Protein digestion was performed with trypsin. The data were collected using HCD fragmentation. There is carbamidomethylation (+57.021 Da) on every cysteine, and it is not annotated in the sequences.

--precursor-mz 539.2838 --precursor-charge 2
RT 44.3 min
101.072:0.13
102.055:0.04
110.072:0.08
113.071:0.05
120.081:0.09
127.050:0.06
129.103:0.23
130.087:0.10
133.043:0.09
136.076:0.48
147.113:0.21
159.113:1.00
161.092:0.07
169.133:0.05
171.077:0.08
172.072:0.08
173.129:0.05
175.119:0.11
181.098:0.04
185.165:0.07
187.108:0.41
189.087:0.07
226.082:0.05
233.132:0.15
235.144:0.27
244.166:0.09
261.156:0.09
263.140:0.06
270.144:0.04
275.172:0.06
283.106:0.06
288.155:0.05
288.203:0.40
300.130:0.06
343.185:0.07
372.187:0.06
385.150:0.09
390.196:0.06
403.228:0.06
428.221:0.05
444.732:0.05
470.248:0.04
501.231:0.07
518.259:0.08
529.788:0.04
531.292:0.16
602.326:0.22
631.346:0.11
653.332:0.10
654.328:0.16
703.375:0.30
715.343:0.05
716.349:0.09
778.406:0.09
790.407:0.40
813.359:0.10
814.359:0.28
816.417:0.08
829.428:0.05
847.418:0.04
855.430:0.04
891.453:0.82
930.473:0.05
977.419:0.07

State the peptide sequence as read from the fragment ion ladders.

Precursor record: m/z 539.2838 | charge 2+ | neutral mass 1076.553 Da.

Here is the y series, read from the C-terminus and starting from water plus a proton (19.018):
y1 175.119: +156.101 = R
y2 288.203: +113.084 = L/I
y3 403.228: +115.025 = D
y4 531.292: +128.064 = Q
y5 602.326: +71.034 = A
y6 703.375: +101.049 = T
y7 790.407: +87.032 = S
y8 891.453: +101.046 = T
Gap between the last y ion and the whole peptide (MH+): 186.11 = possibly S + V

b ions: N-terminus first, starting mass one proton (1.007):
b2 187.108: +186.101 = possibly S + V
b3 288.155: +101.047 = T

Result: [gap 186.101]TSTAQDLR, incomplete where a mass is shown. Leu and Ile weigh the same, so both are written L.

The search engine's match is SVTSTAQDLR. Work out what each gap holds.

Gap 186.101 -> SV (186.100)
The peptide's calculated mass is 1076.546 Da.

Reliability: almost certain
Explained peaks: 101.072 -> immonium Q | 159.113 -> a2 | 161.092 -> internal-TS-CO | 171.077 -> internal-TS-H2O | 175.119 -> y1 | 187.108 -> b2 | 189.087 -> internal-TS | 270.144 -> b3-H2O | 288.155 -> b3 | 288.203 -> y2 | 343.185 -> y6-H2O^2 | 403.228 -> y3 | 531.292 -> y4 | 602.326 -> y5 | 703.375 -> y6 | 790.407 -> y7 | 891.453 -> y8